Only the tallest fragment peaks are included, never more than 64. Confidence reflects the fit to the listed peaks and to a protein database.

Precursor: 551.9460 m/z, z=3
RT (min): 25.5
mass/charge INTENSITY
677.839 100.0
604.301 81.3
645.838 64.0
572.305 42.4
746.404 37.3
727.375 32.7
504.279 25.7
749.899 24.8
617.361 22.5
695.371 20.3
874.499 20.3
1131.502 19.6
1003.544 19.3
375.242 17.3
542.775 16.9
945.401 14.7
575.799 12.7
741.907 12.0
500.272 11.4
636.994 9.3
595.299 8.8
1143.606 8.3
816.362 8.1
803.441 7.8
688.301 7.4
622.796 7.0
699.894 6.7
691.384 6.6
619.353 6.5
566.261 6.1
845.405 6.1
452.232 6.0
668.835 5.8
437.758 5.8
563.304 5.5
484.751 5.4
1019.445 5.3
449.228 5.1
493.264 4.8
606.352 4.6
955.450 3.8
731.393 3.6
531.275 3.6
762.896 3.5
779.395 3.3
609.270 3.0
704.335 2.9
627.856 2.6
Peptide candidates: {"EAVFGM[Oxidation]EKEIEISR": 0.99}
Mods: oxidation on M6 | Monoisotopic mass: 1652.8080 Da | Mass error: +5.0 ppm | Intensity explained: 72% | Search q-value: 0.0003 | Neutral mass: 1652.816 Da
Peak identities: 375.242: y3; 437.758: y7^2; 493.264: y8-H2O^2; 500.272: int. EKEI; 504.279: y4; 572.305: y10-CH4SO^2; 575.799: y9^2; 595.299: y10-H2O^2; 604.301: y10^2; 617.361: y5; 645.838: y11-CH4SO^2; 668.835: y11-H2O^2; 677.839: y11^2; 695.371: y12-CH4SO^2; 727.375: y12^2; 746.404: y6; 762.896: y13^2; 874.499: y7; 1003.544: y8; 1019.445: b9-H2O; 1143.606: y10-CH4SO

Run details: The sample is from Arabidopsis thaliana. Sample conditions: material: rosette leaf, StrepTactin affinity eluate. Proteins were proteolysed with trypsin. The instrument was Q Exactive.